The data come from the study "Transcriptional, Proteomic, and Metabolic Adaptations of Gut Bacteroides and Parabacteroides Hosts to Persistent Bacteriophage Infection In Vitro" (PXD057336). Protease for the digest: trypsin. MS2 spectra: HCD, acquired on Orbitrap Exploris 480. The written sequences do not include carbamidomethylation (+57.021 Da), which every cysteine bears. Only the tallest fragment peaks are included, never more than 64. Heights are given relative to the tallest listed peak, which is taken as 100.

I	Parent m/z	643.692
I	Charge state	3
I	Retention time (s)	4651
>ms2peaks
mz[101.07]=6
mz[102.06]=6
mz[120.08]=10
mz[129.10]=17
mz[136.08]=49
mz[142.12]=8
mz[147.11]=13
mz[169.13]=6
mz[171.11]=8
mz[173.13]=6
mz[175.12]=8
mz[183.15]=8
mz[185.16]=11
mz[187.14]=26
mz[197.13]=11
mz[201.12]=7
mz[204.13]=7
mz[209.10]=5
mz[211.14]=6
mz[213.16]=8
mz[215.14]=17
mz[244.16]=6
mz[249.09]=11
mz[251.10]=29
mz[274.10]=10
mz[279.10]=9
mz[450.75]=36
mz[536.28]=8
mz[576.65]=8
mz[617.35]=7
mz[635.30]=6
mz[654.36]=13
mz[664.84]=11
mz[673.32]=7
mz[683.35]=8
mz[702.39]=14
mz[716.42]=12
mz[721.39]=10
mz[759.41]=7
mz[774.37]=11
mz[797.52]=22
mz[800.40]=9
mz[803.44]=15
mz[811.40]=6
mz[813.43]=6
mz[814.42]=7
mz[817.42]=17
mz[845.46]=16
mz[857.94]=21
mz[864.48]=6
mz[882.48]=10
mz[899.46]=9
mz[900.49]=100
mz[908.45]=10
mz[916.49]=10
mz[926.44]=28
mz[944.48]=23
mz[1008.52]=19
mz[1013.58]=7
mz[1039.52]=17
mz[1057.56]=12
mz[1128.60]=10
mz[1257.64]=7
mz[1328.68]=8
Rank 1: VNQLQAYVIPTSQNVVR
Match probability: 90%
Alternatives: -
Modifications: none; Formula: C85H141N25O26; Calculated monoisotopic mass: 1928.0480 Da; Backbone bonds with an ion: 7 of 16; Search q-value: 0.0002; Neutral mass: 1928.054 Da; Residues the ladder does not order: V1-A6, S12-V16
Ions assigned: y1 = 175.12, y6 = 702.39, y7 = 803.44, y8 = 900.49, y8++ = 450.75, y9 = 1013.58, b6 = 654.36, b7 = 817.42, b8 = 916.49, y8-H2O = 882.48, b7-NH3 = 800.40, b8-NH3 = 899.46, Imm-Q = 101.07, Imm-Y = 136.08
Probable co-eluting peptide: LTSGEIAEALGLTHSNTSK, charge 3, m/z 643.67; its peaks: y1 = 147.11, b2 = 215.14, y6 = 673.32, y7 = 774.37, y9 = 944.48, y10 = 1057.56, y11 = 1128.60, y12 = 1257.64, y13 = 1328.68